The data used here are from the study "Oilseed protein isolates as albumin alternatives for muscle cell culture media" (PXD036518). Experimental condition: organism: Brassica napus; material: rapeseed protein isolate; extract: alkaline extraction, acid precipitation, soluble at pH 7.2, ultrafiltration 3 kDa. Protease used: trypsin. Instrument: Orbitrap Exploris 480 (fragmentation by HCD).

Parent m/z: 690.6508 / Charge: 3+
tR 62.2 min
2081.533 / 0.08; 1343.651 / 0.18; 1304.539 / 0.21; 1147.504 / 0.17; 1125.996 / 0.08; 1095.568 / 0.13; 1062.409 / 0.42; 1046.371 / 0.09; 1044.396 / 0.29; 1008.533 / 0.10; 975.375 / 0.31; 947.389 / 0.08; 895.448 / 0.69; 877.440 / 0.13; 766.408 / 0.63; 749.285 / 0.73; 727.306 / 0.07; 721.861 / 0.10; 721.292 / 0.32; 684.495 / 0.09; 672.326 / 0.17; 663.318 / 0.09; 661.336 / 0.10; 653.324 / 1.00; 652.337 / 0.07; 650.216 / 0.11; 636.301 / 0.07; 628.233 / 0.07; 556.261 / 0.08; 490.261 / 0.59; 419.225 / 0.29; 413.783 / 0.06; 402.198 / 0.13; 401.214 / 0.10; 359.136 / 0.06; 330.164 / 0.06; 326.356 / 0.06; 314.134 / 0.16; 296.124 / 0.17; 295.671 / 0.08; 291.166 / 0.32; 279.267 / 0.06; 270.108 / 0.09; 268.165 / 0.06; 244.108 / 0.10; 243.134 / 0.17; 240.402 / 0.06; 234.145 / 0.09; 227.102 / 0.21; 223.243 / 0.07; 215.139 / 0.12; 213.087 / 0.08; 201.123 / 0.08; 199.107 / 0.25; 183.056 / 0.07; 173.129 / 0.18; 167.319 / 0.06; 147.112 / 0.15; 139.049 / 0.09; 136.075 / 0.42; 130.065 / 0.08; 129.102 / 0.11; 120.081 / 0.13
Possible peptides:
* DGPDGWVPESIEIYAQGSK + a sodium ion in place of a proton (+21.982 Da) (site open) (90%)
Peak assignments:
mz,ion
653.32,y6
895.45,y8
766.41,y7
490.26,y5
1062.41,b10
136.08,imm Y
291.17,y3
975.38,b9
1044.40,b10-H2O
419.23,y4
1304.54,b12
173.13,SI-CO internal
1343.65,y12
672.33,y12++
243.13,IE internal
147.11,y1
1095.57,y10
877.44,y8-H2O
402.20,y4-NH3
215.14,IE-CO internal
129.10,y1-H2O
244.11,GW internal
401.21,y4-H2O
1008.53,y9
721.86,y13++
234.15,y2
663.32,y12-H2O++
270.11,b3
947.39,a9
213.09,PD internal
201.12,SI internal
727.31,b7
636.30,y6-NH3
628.23,b6
330.16,SIE internal
359.14,DGW internal